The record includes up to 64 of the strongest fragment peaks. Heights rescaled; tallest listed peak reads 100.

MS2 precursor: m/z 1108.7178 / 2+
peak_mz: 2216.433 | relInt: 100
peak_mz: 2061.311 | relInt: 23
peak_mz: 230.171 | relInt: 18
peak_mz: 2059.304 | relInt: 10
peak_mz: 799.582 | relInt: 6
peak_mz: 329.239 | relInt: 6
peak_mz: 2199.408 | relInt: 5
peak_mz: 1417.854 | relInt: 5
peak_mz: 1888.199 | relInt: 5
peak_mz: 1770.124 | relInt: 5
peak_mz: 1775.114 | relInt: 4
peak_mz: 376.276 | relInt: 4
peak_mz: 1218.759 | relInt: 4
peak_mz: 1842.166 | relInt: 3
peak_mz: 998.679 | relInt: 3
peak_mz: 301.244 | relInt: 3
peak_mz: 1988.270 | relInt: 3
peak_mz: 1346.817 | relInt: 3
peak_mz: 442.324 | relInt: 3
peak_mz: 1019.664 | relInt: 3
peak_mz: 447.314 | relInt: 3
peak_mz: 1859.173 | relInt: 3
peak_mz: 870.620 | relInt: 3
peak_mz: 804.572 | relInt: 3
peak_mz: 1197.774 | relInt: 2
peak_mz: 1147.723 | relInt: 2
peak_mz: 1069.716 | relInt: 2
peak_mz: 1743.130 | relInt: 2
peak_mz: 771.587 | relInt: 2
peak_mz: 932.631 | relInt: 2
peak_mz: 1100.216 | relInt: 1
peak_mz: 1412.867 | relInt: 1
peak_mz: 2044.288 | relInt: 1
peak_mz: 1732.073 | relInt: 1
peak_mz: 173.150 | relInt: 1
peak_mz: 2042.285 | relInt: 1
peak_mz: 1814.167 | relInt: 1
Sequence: (tmt)-VLK(tmt)AQAQSQK(tmt)AK(tmt), near certain, 99%
Molecular formula: C88[13C]16H182N22[15N]4O25 | Precursor error: +1.0 ppm | Bonds covered: 11 of 11 | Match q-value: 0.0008 | From protein: Large ribosomal subunit protein eL34 (RPL34, P49207) | Taxon: Homo sapiens | Stretches of unproven order: none
Annotated peaks:
- tag ion, 230.171
- a1, 301.244
- b1, 329.239
- y1, 376.276
- b2, 442.324
- y2, 447.314
- a3, 771.587
- b3, 799.582
- y3, 804.572
- b4, 870.620
- y4, 932.631
- b5, 998.679
- y5, 1019.664
- b6, 1069.716
- y6, 1147.723
- b7, 1197.774
- y7, 1218.759
- y8, 1346.817
- b9, 1412.867
- y9, 1417.854
- b10, 1770.124
- y10, 1775.114
- y11, 1888.199
- precursor, 2216.433

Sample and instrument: Sample: Homo sapiens. Recorded for this sample: strain: iPSC line with NKX2-1 GFP and SFTPC tdTomato reporters; material: iPSC-derived alveolar epithelial type 2 cells; genotype: doxycycline-inducible KRAS G12D in AAVS1; extract: whole proteome; tmt mix: doxycycline vs vehicle. Enzyme used for proteolysis: trypsin. For these measurements the instrument was Q Exactive HF-X. The software merged each recognised isotope cluster into one peak at charge 1.